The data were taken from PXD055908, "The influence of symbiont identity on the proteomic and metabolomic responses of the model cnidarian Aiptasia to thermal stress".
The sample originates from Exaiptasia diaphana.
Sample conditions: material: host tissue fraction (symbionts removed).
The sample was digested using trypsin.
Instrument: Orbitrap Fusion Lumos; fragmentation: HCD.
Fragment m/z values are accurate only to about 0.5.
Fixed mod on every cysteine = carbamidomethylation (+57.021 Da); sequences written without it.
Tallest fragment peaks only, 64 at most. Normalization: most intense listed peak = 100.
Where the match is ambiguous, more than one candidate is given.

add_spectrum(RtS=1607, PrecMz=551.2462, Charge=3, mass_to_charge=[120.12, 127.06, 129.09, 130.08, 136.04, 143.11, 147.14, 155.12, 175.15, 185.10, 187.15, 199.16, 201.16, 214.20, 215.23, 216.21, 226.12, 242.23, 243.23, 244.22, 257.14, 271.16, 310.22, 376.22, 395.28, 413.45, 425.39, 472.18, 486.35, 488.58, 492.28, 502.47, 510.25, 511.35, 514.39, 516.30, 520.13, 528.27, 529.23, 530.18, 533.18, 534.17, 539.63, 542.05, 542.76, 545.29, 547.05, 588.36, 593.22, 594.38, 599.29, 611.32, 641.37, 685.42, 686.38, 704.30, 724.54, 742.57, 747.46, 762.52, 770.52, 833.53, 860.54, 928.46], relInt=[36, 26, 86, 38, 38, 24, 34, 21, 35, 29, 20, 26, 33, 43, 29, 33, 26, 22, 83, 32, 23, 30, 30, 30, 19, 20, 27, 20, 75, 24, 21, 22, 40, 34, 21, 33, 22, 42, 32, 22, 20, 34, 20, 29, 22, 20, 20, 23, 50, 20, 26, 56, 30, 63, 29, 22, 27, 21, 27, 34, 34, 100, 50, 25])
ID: HGEADTLNEPYDYK
Conf.: confident
PTMs: none; Elemental formula: C72H102N18O27; Error: +0.4 ppm; Intensity explained: 26%; Bond coverage: 9 of 13; From protein: Metalloendopeptidase (A0A913XHA4); Protein's organism: Exaiptasia diaphana; Observed mass: 1650.717 Da
Ions assigned: 129.09 [y1-H2O] | 136.04 [imm. Y] | 147.14 [y1] | 310.22 [y2] | 395.28 [b4] | 425.39 [y3] | 492.28 [b5-H2O] | 510.25 [b5] | 533.18 [b10 2+] | 588.36 [y4] | 611.32 [b6] | 685.42 [y5] | 686.38 [y5 isotope] | 724.54 [b7] | 928.46 [y7]